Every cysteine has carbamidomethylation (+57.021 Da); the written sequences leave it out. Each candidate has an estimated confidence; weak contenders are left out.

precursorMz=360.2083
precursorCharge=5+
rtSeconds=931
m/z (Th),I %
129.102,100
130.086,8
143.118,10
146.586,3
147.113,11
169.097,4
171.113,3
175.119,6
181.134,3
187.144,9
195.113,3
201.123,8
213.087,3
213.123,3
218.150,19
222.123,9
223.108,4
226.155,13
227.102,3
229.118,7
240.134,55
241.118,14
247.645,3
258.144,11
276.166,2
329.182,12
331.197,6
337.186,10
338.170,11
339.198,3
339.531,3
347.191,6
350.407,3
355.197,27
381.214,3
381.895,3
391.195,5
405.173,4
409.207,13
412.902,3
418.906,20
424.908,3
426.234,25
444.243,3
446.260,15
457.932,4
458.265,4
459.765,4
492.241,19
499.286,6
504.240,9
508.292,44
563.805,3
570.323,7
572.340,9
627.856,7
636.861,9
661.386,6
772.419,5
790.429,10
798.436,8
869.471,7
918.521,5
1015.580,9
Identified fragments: 147.113 (y1); 218.150 (y2); 347.191 (y3); 446.260 (y4); 661.386 (y6); 331.197 (y6++); 790.429 (y7); 918.521 (y8); 459.765 (y8++); 1015.580 (y9); 508.292 (y9++); 339.198 (y9+++); 572.340 (y10++); 381.895 (y10+++); 636.861 (y11++); 424.908 (y11+++); 457.932 (y12+++); 258.144 (b2); 355.197 (b3); 426.234 (b4); 129.102 (y1-H2O); 130.086 (y1-NH3); 201.123 (y2-NH3); 329.182 (y3-H2O); 772.419 (y7-H2O); 499.286 (y9-H2O++); 627.856 (y11-H2O++); 240.134 (b2-H2O); 241.118 (b2-NH3); 337.186 (b3-H2O); 338.170 (b3-NH3); 169.097 (b3-H2O++); 409.207 (b4-NH3); 143.118 (int(AV-CO)); 171.113 (int(AV)); 226.155 (int(KP)); 227.102 (int(EP)); 229.118 (int(VE)); 444.243 (int(ESKV)); 570.323 (int(PKESK)); 458.265 (y12+++ isotope)
Top hit: KEPAVEKPKESKVEAK
Estimated confidence: 0.99
Modified residues: none; Molecular formula: C79H137N21O26; Monoisotopic mass: 1796.0044 Da; Error: +0.4 ppm; Matched intensity: 80%; From protein: Neurofilament heavy polypeptide (NEFH, P12036); Species: Homo sapiens; Observed mass: 1796.005 Da; Order taken from the database: K1-E2, S11-K12

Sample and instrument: Taxonomy: Homo sapiens. Conditions of this sample: clinical group: histologically normal; time: adult; material: spinal cord; extract: basic reversed-phase peptide fractionation; method: basic reversed-phase fractionation, LTQ Orbitrap Elite; fraction: 09. Enzyme: trypsin. Fragmentation technique: HCD.